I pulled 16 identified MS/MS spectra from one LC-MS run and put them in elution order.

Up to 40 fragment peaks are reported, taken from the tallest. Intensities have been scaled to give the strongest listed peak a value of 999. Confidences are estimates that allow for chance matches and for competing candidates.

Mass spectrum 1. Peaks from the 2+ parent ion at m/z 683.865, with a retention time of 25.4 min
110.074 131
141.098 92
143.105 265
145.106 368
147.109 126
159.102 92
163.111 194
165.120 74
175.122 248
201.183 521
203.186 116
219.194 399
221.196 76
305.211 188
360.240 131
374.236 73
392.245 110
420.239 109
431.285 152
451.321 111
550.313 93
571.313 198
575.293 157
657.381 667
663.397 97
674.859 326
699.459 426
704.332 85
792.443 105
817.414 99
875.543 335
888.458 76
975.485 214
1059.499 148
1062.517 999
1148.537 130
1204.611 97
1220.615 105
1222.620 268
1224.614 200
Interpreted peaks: 175.122: y1, 575.293: y5, 704.332: y6, 817.414: y7, 888.458: y8, 975.485: y9, 392.245: b1, 550.313: b3, 663.397: b4, 792.443: b5, 674.859: parent-H2O++, 305.211: whole tag
Interpretation: (itraq8)-SSALEQSANR
Confidence in the match: 0.99
Modified residues: an iTRAQ 8-plex tag on the N-terminus
Backbone bonds with an ion: 6 of 9
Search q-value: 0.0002

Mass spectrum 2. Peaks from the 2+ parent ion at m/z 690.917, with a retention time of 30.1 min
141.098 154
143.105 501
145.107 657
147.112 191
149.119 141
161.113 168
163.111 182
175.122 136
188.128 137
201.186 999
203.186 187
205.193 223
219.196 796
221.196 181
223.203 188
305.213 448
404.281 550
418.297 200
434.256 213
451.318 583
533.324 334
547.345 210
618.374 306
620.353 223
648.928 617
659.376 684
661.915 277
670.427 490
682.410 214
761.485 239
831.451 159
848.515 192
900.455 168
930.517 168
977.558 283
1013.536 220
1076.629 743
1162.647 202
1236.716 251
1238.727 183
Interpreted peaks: 451.318: y1, 761.485: y4, 848.515: y5, 977.558: y6, 404.281: b1, 533.324: b2, 620.353: b3, 831.451: b5, 930.517: b6, 682.410: parent-NH3++, 305.213: whole tag
Interpretation: (itraq8)-VESPNVK(itraq8)
Confidence in the match: 0.99
Modified residues: an iTRAQ 8-plex tag on the N-terminus and an iTRAQ 8-plex tag on K7
Backbone bonds with an ion: 5 of 6
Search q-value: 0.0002

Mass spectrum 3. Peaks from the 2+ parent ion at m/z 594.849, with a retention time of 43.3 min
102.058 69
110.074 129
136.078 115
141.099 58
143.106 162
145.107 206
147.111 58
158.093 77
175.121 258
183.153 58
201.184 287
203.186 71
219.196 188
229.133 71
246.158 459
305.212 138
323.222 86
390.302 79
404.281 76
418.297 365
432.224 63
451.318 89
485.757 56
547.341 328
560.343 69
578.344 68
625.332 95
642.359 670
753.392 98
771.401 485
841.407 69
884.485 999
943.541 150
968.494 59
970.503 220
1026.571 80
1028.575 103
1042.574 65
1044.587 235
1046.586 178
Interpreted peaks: 175.121: y1, 246.158: y2, 432.224: y4, 642.359: y6, 771.401: y7, 418.297: b1, 547.341: b2, 943.541: b6, 158.093: y1-NH3, 229.133: y2-NH3, 625.332: y6-NH3, 753.392: y7-H2O, 390.302: a1, 305.212: whole tag
Interpretation: (itraq8)-IEPLGEAR
Confidence in the match: 0.98
Modified residues: an iTRAQ 8-plex tag on the N-terminus
Backbone bonds with an ion: 5 of 7
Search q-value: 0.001

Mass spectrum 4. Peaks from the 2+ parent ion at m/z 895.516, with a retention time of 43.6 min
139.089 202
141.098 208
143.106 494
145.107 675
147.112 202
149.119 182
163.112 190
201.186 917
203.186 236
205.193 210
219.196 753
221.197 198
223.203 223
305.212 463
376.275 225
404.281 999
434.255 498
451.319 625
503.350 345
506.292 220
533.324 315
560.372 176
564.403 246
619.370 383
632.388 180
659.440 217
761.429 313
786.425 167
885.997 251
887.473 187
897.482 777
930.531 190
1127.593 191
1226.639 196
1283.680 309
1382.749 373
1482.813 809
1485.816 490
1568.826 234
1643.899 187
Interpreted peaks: 451.319: y1, 564.403: y2, 930.531: y6, 434.255: b1, 533.324: b2, 632.388: b3, 761.429: b4, 1226.639: b9, 305.212: whole tag
Interpretation: (itraq8)-EVVEVGHGDLK(itraq8)
Confidence in the match: 0.99
Modified residues: an iTRAQ 8-plex tag on the N-terminus and an iTRAQ 8-plex tag on K11
Backbone bonds with an ion: 7 of 10
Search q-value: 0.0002

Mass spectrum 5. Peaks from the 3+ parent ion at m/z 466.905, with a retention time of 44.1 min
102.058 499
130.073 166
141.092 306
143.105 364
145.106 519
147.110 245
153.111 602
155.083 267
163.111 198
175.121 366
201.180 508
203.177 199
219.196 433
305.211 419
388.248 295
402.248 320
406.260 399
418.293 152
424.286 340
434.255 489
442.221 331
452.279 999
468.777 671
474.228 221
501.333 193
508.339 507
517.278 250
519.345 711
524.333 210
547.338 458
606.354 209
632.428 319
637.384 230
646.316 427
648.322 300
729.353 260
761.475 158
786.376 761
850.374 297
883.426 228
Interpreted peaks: 175.121: y1, 402.248: y3, 517.278: y4, 646.316: y5, 850.374: y7, 452.279: b1, 606.354: b3, 729.353: y6-CH4SO, 786.376: y7-CH4SO, 883.426: y8-CH4SO, 424.286: a1, 305.211: whole tag
Interpretation: (itraq8)-FPGM(ox)EDNIR
Confidence in the match: 0.99
Modified residues: an iTRAQ 8-plex tag on the N-terminus and oxidation on M4
Backbone bonds with an ion: 7 of 8
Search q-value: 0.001

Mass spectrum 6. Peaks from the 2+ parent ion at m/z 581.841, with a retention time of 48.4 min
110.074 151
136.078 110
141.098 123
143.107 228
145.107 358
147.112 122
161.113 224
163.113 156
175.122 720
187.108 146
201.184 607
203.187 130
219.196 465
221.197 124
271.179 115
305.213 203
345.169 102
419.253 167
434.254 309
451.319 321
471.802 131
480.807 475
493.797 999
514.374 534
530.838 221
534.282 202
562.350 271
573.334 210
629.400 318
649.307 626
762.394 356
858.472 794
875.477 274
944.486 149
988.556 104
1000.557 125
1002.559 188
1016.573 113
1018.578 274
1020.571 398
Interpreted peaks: 175.122: y1, 514.374: y4, 629.400: y5, 419.253: b1, 534.282: b2, 649.307: b3, 762.394: b4, 875.477: b5, 988.556: b6, 271.179: y2-NH3, 573.334: parent-NH3++, 305.213: whole tag
Interpretation: (itraq8)-NDDILLR
Confidence in the match: 0.99
Modified residues: an iTRAQ 8-plex tag on the N-terminus
Backbone bonds with an ion: 6 of 6
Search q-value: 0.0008

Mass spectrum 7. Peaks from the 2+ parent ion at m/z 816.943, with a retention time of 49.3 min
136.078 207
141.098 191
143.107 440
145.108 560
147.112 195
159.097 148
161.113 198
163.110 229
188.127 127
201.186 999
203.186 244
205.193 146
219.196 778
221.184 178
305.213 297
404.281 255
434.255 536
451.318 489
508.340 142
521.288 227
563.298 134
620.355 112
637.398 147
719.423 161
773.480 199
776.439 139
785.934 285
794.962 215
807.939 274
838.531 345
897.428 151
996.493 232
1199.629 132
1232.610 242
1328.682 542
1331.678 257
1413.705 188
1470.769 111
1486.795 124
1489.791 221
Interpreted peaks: 451.318: y1, 637.398: y2, 1199.629: y7, 434.255: b1, 563.298: b2, 897.428: b5, 996.493: b6, 807.939: parent-H2O++, 136.078: Imm-Y, 305.213: whole tag
Interpretation: (itraq8)-EEYNGVWK(itraq8)
Confidence in the match: 0.99
Modified residues: an iTRAQ 8-plex tag on the N-terminus and an iTRAQ 8-plex tag on K8
Backbone bonds with an ion: 5 of 7
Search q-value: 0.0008

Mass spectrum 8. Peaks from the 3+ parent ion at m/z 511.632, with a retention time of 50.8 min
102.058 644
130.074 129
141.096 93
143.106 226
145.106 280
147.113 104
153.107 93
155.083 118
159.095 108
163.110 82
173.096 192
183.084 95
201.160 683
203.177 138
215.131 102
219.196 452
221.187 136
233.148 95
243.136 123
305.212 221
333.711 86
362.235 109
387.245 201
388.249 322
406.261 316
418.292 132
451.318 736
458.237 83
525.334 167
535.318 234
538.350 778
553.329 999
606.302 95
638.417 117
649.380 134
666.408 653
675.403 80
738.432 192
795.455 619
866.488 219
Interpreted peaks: 451.318: y1, 538.350: y2, 738.432: y4, 406.261: b1, 553.329: b2, 666.408: b3, 795.455: b4, 866.488: b5, 649.380: y3-H2O, 535.318: b2-H2O, 525.334: a2, 638.417: a3, 243.136: internal-LE, 305.212: whole tag
Interpretation: (itraq8)-TFLEAESK(itraq8)
Confidence in the match: 0.99
Modified residues: an iTRAQ 8-plex tag on the N-terminus and an iTRAQ 8-plex tag on K8
Backbone bonds with an ion: 7 of 7
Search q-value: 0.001

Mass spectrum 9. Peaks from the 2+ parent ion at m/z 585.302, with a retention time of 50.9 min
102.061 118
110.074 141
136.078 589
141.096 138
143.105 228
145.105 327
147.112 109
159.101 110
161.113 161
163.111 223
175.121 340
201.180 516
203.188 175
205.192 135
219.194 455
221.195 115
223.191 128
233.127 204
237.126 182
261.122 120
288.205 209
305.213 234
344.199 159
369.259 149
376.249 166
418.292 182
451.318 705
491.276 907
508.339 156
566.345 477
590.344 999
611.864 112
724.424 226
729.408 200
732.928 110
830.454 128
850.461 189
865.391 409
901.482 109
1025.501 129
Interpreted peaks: 175.121: y1, 288.205: y2, 491.276: b2, 305.213: whole tag
Interpretation: (itraq8)-GEEC(mmts)IIR
Confidence in the match: 0.90
Modified residues: an iTRAQ 8-plex tag on the N-terminus and methylthio (MMTS) blocking on C4
Backbone bonds with an ion: 3 of 6
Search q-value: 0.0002
Further peaks fit a co-eluting peptide: (itraq8)-ADVPYATYDK(itraq8) (3+, m/z 584.32): 451.318: y1, 566.345: y2, 590.344: b3, 729.408: y3, 830.454: y4, 850.461: b5

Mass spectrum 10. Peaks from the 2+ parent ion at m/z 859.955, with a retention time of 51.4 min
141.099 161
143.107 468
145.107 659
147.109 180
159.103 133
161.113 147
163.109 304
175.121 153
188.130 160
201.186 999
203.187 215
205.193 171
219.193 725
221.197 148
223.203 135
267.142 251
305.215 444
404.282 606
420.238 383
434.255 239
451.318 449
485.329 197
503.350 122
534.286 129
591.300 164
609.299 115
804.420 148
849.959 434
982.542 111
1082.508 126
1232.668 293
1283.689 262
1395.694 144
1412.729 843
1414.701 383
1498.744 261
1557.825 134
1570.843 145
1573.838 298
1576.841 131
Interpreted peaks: 451.318: y1, 420.238: b1, 534.286: b2, 1082.508: b7, 305.215: whole tag
Interpretation: (itraq8)-DNFQSGEWK(itraq8)
Confidence in the match: 0.90
Modified residues: an iTRAQ 8-plex tag on the N-terminus and an iTRAQ 8-plex tag on K9
Backbone bonds with an ion: 4 of 8
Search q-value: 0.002

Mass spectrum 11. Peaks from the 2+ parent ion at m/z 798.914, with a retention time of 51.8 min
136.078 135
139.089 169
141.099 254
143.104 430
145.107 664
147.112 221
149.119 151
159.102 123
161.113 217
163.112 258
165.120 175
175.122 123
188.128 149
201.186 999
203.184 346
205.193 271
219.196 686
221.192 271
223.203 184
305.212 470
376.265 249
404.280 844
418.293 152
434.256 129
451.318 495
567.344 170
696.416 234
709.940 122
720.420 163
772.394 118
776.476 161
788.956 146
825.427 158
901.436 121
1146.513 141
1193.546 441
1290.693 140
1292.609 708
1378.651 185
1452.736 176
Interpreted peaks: 451.318: y1, 772.394: y4, 901.436: y5, 1193.546: y7, 404.280: b1, 567.344: b2, 825.427: b4, 1146.513: b7, 136.078: Imm-Y, 305.212: whole tag
Interpretation: (itraq8)-VYEETC(mmts)AK(itraq8)
Confidence in the match: 0.99
Modified residues: an iTRAQ 8-plex tag on the N-terminus, methylthio (MMTS) blocking on C6 and an iTRAQ 8-plex tag on K8
Backbone bonds with an ion: 5 of 7
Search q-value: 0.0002

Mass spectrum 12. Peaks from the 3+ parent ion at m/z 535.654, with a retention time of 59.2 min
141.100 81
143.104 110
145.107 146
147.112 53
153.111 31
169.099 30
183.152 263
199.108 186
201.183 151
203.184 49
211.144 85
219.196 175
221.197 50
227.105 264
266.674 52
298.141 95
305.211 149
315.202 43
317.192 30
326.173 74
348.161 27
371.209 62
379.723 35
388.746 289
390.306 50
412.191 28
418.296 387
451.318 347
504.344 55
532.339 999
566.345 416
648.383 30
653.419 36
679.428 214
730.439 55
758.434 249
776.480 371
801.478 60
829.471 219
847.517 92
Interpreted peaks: 451.318: y1, 566.345: y2, 679.428: y3, 776.480: y4, 388.746: y4++, 847.517: y5, 418.296: b1, 532.339: b2, 758.434: b4, 829.471: b5, 504.344: a2, 730.439: a4, 801.478: a5, 211.144: internal-PL, 298.141: internal-PEA, 326.173: internal-PLD, 305.211: whole tag
Interpretation: (itraq8)-INPEAPLDK(itraq8)
Confidence in the match: 0.99
Modified residues: an iTRAQ 8-plex tag on the N-terminus and an iTRAQ 8-plex tag on K9
Backbone bonds with an ion: 7 of 8
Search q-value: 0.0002

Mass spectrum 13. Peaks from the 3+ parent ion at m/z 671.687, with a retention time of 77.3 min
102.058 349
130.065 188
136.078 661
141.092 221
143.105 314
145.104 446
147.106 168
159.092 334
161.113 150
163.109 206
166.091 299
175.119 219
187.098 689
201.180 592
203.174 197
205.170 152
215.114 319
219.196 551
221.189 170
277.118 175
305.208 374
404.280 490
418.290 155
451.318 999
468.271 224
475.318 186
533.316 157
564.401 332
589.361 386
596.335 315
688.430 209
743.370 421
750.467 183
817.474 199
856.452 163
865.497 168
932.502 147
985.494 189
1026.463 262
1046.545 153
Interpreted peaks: 451.318: y1, 564.401: y2, 750.467: y4, 865.497: y5, 468.271: b1, 596.335: b3, 743.370: b4, 856.452: b5, 985.494: b6, 136.078: Imm-Y
Interpretation: (itraq8)-YAGM(ox)LEYDGELK(itraq8)
Confidence in the match: 0.99
Modified residues: an iTRAQ 8-plex tag on the N-terminus, oxidation on M4 and an iTRAQ 8-plex tag on K12
Backbone bonds with an ion: 9 of 11
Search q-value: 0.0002

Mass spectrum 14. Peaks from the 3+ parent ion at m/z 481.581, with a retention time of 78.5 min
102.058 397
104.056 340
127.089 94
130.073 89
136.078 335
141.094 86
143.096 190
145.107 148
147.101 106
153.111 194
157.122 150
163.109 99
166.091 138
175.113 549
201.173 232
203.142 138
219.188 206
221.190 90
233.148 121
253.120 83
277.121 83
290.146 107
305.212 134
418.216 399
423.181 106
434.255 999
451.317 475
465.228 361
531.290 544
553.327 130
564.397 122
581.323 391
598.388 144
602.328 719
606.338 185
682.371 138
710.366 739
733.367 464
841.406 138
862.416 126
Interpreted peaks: 290.146: y2, 531.290: y4, 602.328: y5, 733.367: y6, 862.416: y7, 434.255: b1, 581.323: b2, 710.366: b3, 841.406: b4, 553.327: a2, 682.371: a3, 277.121: internal-FE, 305.212: whole tag
Interpretation: (itraq8)-EFEMALQDR
Confidence in the match: 0.99
Modified residues: an iTRAQ 8-plex tag on the N-terminus
Backbone bonds with an ion: 6 of 8
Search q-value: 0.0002

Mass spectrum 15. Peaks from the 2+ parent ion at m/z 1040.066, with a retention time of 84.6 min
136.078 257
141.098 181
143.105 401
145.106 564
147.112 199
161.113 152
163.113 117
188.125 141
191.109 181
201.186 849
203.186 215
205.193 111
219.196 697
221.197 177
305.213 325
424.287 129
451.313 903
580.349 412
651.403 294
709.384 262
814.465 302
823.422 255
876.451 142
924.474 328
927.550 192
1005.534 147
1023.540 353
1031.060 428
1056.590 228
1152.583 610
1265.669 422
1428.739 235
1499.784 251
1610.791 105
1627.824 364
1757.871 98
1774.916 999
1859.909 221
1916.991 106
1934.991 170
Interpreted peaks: 451.313: y1, 651.403: y3, 814.465: y4, 927.550: y5, 1056.590: y6, 1627.824: y11, 580.349: b2, 709.384: b3, 823.422: b4, 924.474: b5, 1023.540: b6, 1152.583: b7, 1265.669: b8, 1428.739: b9, 1499.784: b10, 1005.534: b6-H2O, 1610.791: b11-H2O, 424.287: a1, 1031.060: parent-H2O++, 136.078: Imm-Y, 305.213: whole tag
Interpretation: (itraq8)-FQENTVELYAEK(itraq8)
Confidence in the match: 0.99
Modified residues: an iTRAQ 8-plex tag on the N-terminus and an iTRAQ 8-plex tag on K12
Backbone bonds with an ion: 11 of 11
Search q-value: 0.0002

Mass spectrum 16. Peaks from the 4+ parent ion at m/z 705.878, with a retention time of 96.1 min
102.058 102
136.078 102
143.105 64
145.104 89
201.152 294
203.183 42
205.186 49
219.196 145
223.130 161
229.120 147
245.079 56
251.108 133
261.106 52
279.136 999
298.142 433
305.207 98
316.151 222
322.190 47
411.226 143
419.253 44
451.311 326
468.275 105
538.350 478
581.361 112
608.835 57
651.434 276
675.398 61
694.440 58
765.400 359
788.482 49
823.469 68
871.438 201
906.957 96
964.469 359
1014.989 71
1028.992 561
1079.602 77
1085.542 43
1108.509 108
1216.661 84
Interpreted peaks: 538.350: y2, 651.434: y3, 468.275: b1, 581.361: b2, 694.440: b3, 1079.602: b7, 1216.661: b8, 608.835: b8++, 765.400: b11++, 871.438: b13++, 906.957: b14++, 964.469: b15++, 1028.992: b16++, 1085.542: b17++, 245.079: internal-DE
Interpretation: (itraq8)-YIIEAANHPTDPDADEILSK(itraq8)
Confidence in the match: 0.99
Modified residues: an iTRAQ 8-plex tag on the N-terminus and an iTRAQ 8-plex tag on K20
Backbone bonds with an ion: 12 of 19
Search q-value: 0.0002

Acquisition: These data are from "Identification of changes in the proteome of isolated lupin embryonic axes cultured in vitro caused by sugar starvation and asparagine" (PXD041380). The study's record names Lupinus albus and Lupinus mutabilis. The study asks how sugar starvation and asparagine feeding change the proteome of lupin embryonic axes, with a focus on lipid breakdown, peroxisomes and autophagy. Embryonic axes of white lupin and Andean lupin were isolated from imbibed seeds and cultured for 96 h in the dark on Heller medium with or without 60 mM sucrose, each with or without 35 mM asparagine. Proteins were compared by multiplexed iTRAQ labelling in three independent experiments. Conditions of this sample: material: embryonic axes; time: 96 h in vitro culture; medium: Heller medium. Proteolysis was carried out with trypsin. Acquisition was done on Q Exactive.